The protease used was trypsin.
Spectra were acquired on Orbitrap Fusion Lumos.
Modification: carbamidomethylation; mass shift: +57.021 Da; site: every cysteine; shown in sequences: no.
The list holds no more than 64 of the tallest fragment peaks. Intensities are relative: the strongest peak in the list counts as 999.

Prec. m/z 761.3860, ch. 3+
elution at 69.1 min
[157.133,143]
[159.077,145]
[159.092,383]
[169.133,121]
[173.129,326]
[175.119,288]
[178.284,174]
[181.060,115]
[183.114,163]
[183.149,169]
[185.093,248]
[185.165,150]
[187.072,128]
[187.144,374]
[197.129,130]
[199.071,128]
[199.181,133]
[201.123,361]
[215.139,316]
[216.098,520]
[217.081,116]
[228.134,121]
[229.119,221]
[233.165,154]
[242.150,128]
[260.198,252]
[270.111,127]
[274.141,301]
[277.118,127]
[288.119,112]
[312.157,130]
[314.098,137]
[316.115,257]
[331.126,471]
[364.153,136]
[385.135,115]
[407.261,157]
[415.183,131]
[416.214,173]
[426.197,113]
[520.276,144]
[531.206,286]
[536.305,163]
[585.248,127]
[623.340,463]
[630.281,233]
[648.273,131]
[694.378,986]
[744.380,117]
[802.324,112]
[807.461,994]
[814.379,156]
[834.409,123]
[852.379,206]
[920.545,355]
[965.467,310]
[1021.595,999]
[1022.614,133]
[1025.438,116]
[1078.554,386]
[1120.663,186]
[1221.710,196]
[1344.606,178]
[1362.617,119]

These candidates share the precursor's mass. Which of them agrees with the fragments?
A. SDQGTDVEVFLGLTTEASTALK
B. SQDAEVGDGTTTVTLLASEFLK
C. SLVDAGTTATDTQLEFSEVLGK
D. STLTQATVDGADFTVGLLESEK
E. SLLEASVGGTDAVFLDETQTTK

B. b and y ions matched: 2 for A, 15 for B, 1 for C, 0 for D and 1 for E.

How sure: very strong, 99%
Explained peaks: 159.077 [internal-GT]; 173.129 [internal-TV-CO]; 183.114 [internal-TV-H2O]; 187.072 [internal-DA]; 187.144 [internal-TL-CO]; 197.129 [internal-TL-H2O]; 199.071 [b(2)-NH3+]; 201.123 [internal-TV]; 215.139 [internal-TL]; 216.098 [b(2)+]; 217.081 [internal-SE]; 229.119 [internal-EV]; 260.198 [y(2)+]; 270.111 [internal-ASE-H2O]; 277.118 [internal-EF]; 288.119 [internal-ASE]; 314.098 [b(3)-NH3+]; 316.115 [internal-DAE]; 331.126 [b(3)+]; 364.153 [internal-SEF]; 385.135 [b(4)-NH3+]; 407.261 [y(3)+]; 415.183 [internal-DAEV]; 531.206 [b(5)+]; 536.305 [y(4)+]; 623.340 [y(5)+]; 694.378 [y(6)+]; 802.324 [b(8)+]; 807.461 [y(7)+]; 920.545 [y(8)+]; 1021.595 [y(9)+]; 1120.663 [y(10)+]; 1221.710 [y(11)+]; 1344.606 [b(14)-H2O+]; 1362.617 [b(14)+]